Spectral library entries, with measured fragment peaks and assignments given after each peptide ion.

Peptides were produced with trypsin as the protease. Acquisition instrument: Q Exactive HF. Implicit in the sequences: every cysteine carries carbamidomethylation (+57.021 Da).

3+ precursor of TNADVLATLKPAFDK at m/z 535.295
> 113.035(35)
> 120.081(999) = imm. F
> 129.066(93)
> 129.102(149) = y1-H2O
> 130.086(35) = y1-NH3
> 147.112(68) = y1
> 158.092(32) = internal NA-CO
> 167.055(30)
> 169.097(31) = internal PA
> 171.076(58)
> 175.118(104)
> 177.102(29)
> 181.061(34)
> 181.096(39)
> 185.164(60) = internal VL-CO
> 186.087(55) = internal NA
> 187.107(45) = internal DV-CO
> 191.118(63)
> 199.071(40) = b2-NH3
> 199.107(71)
> 205.097(47)
> 213.159(38) = internal VL
> 215.102(49) = internal DV
> 216.097(191) = b2
> 242.113(66)
> 262.139(64) = y2
> 270.108(42) = b3-NH3
> 286.139(114) = internal ADV
> 299.061(159)
> 301.114(32) = internal NAD
> 313.149(27)
> 320.124(32)
> 322.186(37)
> 346.174(42)
> 367.124(31)
> 385.134(70) = b4-NH3
> 399.223(29) = internal ADVL
> 409.207(45) = y3
> 415.035(56)
> 423.233(94)
> 431.192(37) = internal PAFD
> 436.199(43)
> 460.264(36) = y8++
> 476.710(47)
> 486.779(29) = y9-H2O++
> 495.782(58) = y9++
> 526.244(31)
> 543.320(27) = y10-H2O++
> 552.276(180)
> 552.326(83) = y10++
> 559.284(42) = y5-H2O
> 577.296(329) = y5
> 601.860(38) = y11++
> 659.872(27)
> 667.302(153)
> 694.892(35) = y13++
> 705.393(87) = y6
> 706.314(38)
> 724.324(745)
> 818.473(50) = y7
> 871.392(174)
> 919.522(109) = y8
> 990.558(156) = y9
> 1103.642(46) = y10
How sure: 99%